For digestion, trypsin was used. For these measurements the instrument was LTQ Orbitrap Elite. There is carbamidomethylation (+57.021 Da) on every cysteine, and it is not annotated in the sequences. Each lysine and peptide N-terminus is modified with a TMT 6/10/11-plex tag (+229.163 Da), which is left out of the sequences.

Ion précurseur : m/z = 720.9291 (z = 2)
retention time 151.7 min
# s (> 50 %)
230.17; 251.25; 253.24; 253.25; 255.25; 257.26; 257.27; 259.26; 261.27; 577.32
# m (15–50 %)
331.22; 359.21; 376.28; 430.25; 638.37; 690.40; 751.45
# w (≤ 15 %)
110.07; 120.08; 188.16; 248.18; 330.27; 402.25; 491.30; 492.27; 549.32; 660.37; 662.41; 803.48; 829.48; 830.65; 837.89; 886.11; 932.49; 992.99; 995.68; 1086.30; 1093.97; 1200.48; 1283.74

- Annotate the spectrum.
  376.28: y1 +K
491.30: y2 +D
638.37: y3 +F
751.45: y4 +I
359.21: b1 +E
430.25: b2 +A
577.32: b3 +F
690.40: b4 +I
803.48: b5 +I
331.22: a1
402.25: a2
549.32: a3
662.41: a4
120.08: F immonium
230.17: whole tag

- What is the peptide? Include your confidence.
  EAFIIFDK, secure

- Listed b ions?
  b1, b2, b3, b4 and b5.

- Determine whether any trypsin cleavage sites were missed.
  Zero missed sites.

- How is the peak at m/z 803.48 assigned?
  You are looking at b5 at m/z 803.48, which corresponds to the first 5 residues (EAFII), charge 1+.

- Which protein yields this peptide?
  Sulfhydryl light chain (MGAL_10B060942, A0A8B6HJD5), residues 14 to 21; number of other genes with the same peptide: 1.